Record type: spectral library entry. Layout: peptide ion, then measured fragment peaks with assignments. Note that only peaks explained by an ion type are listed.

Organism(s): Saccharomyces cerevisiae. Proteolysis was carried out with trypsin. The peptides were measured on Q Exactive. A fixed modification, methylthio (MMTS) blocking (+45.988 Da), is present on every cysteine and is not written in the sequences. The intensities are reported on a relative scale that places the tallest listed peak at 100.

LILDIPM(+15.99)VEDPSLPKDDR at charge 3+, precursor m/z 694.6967
158.092 10 y1-NH3
175.118 19 y1
199.180 80 a2
227.174 56 b2
290.145 28 y2
342.202 24 int. ILD
344.160 8 int. PM(+15.99)V
455.282 29 b4
473.207 8 int. DIPM(+15.99)
588.230 42 int. PM(+15.99)VED
630.317 35 y5
725.863 21 y13-CH4SO^2+
757.857 31 y13^2+
927.492 100 y8
1042.507 11 y9
1270.622 18 y11
Conf.: high